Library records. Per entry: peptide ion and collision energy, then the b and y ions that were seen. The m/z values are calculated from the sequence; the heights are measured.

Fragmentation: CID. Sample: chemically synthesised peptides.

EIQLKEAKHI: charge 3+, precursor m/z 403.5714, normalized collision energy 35
234.650; 2% y4²⁺ | 397.256; 100% y3 |
484.277; 2% b4 | 539.306; 1% b9²⁺

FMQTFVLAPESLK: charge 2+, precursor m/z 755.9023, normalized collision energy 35
260.197; 2% y2 | 279.116; 2% b2 |
347.229; 4% y3 | 407.175; 8% b3 |
476.271; 1% y4 | 508.222; 5% b4 |
573.324; 100% y5 | 616.848; 11% y11²⁺ |
644.361; 98% y6 | 655.291; 30% b5 |
682.368; 2% y12²⁺ | 856.514; 71% y8 |
867.443; 49% b7 | 938.480; 47% b8 |
1003.582; 17% y9 | 1104.630; 18% y10 |
1164.576; 2% b10 | 1232.688; 5% y11 |
1251.608; 2% b11 | 1364.692; 3% b12

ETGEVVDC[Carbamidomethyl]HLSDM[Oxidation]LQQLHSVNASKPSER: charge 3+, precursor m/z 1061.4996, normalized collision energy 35
488.246; 47% y4 | 494.265; 7% y9²⁺ |
516.230; 7% b5 | 570.753; 3% b10²⁺ |
606.310; 27% y11²⁺ | 615.298; 7% b6 |
616.341; 10% y5 | 662.852; 13% y12²⁺ |
703.373; 20% y6 | 726.881; 7% y13²⁺ |
730.325; 10% b7 | 774.410; 20% y7 |
790.911; 10% y14²⁺ | 847.453; 7% y15²⁺ |
888.453; 57% y8 | 890.356; 37% b8 |
920.970; 83% y16²⁺ | 978.484; 10% y17²⁺ |
986.443; 10% b17²⁺ | 987.522; 30% y9 |
1022.000; 70% y18²⁺ | 1027.415; 17% b9 |
1074.554; 53% y10 | 1078.542; 27% y19²⁺ |
1098.488; 10% b19²⁺ | 1140.499; 27% b10 |
1147.071; 13% y20²⁺ | 1148.023; 43% b20²⁺ |
1211.613; 40% y11 | 1227.531; 93% b11 |
1240.563; 7% b22²⁺ | 1284.079; 3% b23²⁺ |
1284.600; 100% y22²⁺ | 1324.697; 33% y12 |
1334.134; 63% y23²⁺ | 1342.558; 23% b12 |
1348.126; 23% b24²⁺ | 1383.669; 20% y24²⁺ |
1452.755; 7% y13 | 1476.701; 7% y26²⁺ |
1504.690; 10% b27²⁺ | 1602.677; 3% b14

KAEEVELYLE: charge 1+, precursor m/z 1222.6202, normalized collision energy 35
557.293; 6% b5 | 686.336; 9% b6 |
799.420; 28% b7 | 962.483; 75% b8 |
1075.567; 100% b9

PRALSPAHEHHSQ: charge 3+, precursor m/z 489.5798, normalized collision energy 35
147.076; 7% y1 | 234.108; 14% y2 |
254.161; 4% b2 | 311.687; 11% b6²⁺ |
347.206; 5% b7²⁺ | 371.167; 7% y3 |
387.668; 18% y6²⁺ | 415.735; 29% b8²⁺ |
423.186; 5% y7²⁺ | 438.282; 4% b4 |
471.712; 38% y8²⁺ | 480.257; 27% b9²⁺ |
508.226; 12% y4 | 525.314; 11% b5 |
548.786; 39% b10²⁺ | 571.771; 4% y10²⁺ |
607.289; 5% y11²⁺ | 617.315; 64% b11²⁺ |
637.269; 16% y5 | 660.831; 100% b12²⁺ |
693.404; 30% b7 | 774.328; 5% y6 |
830.463; 2% b8 | 959.506; 4% b9

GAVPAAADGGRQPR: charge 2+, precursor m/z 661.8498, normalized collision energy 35
228.134; 2% b3 | 272.172; 13% y2 |
325.187; 2% b4 | 393.204; 7% y7²⁺ |
396.224; 4% b5 | 400.230; 13% y3 |
428.723; 2% y8²⁺ | 464.241; 4% y9²⁺ |
467.261; 7% b6 | 499.760; 2% y10²⁺ |
526.268; 1% b12²⁺ | 538.298; 7% b7 |
548.286; 73% y11²⁺ | 556.331; 2% y4 |
597.821; 9% y12²⁺ | 613.353; 2% y5 |
633.339; 2% y13²⁺ | 653.325; 68% b8 |
670.374; 100% y6 | 767.368; 6% b10 |
785.401; 7% y7 | 856.438; 3% y8 |
923.469; 12% b11 | 927.476; 2% y9 |
998.513; 1% y10 | 1051.528; 10% b12 |
1095.565; 7% y11 | 1148.581; 3% b13

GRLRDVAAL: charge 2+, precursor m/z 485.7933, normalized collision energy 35
203.139; 9% y2 | 214.130; 3% b2 |
242.161; 8% b4²⁺ | 299.675; 100% b5²⁺ |
327.214; 6% b3 | 349.209; 5% b6²⁺ |
373.245; 5% y4 | 384.727; 10% b7²⁺ |
420.246; 22% b8²⁺ | 457.283; 10% y8²⁺ |
598.342; 7% b5 | 644.373; 1% y6 |
757.457; 6% y7 | 839.485; 2% b8

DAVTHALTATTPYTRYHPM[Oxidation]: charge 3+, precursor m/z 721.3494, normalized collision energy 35
263.106; 34% y2 | 286.140; 5% b3 |
298.145; 2% b6²⁺ | 387.187; 6% b4 |
400.165; 2% y3 | 405.211; 2% b8²⁺ |
410.692; 2% y6²⁺ | 491.254; 1% b10²⁺ |
492.224; 2% y7²⁺ | 524.246; 13% b5 |
540.750; 25% y8²⁺ | 541.777; 8% b11²⁺ |
563.228; 4% y4 | 590.304; 13% b12²⁺ |
591.274; 13% y9²⁺ | 595.283; 22% b6 |
641.798; 6% y10²⁺ | 677.316; 27% y11²⁺ |
708.367; 12% b7 | 727.840; 7% y12²⁺ |
784.382; 60% y13²⁺ | 800.410; 3% b15²⁺ |
809.415; 10% b8 | 820.377; 98% y6 |
880.452; 10% b9 | 881.942; 10% b16²⁺ |
888.430; 66% y15²⁺ | 938.954; 78% y16²⁺ |
950.471; 100% b17²⁺ | 981.500; 4% b10 |
983.440; 4% y7 | 988.488; 11% y17²⁺ |
998.997; 3% b18²⁺ | 1024.007; 1% y18²⁺ |
1080.493; 22% y8 | 1082.548; 7% b11 |
1181.541; 3% y9 | 1282.589; 2% y10

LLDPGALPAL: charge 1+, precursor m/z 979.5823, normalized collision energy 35
300.192; 1% y3 | 413.276; 3% y4 |
567.314; 14% b6 | 638.387; 16% y7 |
680.398; 100% b7 | 753.414; 5% y8 |
777.451; 2% b8 | 848.488; 11% b9 |
866.498; 1% y9

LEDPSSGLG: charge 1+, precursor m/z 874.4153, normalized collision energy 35
517.262; 28% y6 | 542.246; 2% b5 |
629.278; 10% b6 | 632.289; 17% y7 |
686.299; 14% b7 | 799.383; 100% b8

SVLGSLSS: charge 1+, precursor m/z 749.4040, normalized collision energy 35
300.192; 1% b3 | 306.166; 3% y3 |
357.213; 4% b4 | 393.198; 7% y4 |
444.245; 17% b5 | 450.219; 14% y5 |
557.329; 100% b6 | 563.304; 89% y6 |
644.361; 62% b7

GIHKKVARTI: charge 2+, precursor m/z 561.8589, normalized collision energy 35
308.172; 24% b3 | 389.251; 8% y3 |
408.277; 5% y7²⁺ | 436.267; 29% b4 |
445.788; 37% b8²⁺ | 460.288; 25% y4 |
476.806; 91% y8²⁺ | 496.312; 21% b9²⁺ |
663.430; 4% b6 | 687.451; 100% y6 |
734.467; 5% b7 | 815.546; 56% y7 |
890.568; 2% b8

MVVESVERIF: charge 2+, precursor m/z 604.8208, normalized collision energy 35
231.116; 11% b2 | 279.170; 11% y2 |
330.185; 6% b3 | 435.271; 10% y3 |
440.232; 3% y7²⁺ | 459.227; 13% b4 |
465.739; 100% b8²⁺ | 489.766; 10% y8²⁺ |
522.281; 82% b9²⁺ | 546.259; 6% b5 |
564.314; 21% y4 | 645.328; 5% b6 |
663.382; 9% y5 | 750.414; 25% y6 |
774.370; 4% b7 | 879.457; 16% y7 |
930.471; 43% b8 | 978.525; 22% y8 |
1043.555; 33% b9

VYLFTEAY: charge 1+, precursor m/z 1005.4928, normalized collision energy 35
376.223; 5% b3 | 483.209; 5% y4 |
523.292; 7% b4 | 624.339; 5% b5 |
630.277; 10% y5 | 743.361; 13% y6 |
753.382; 49% b6 | 824.419; 100% b7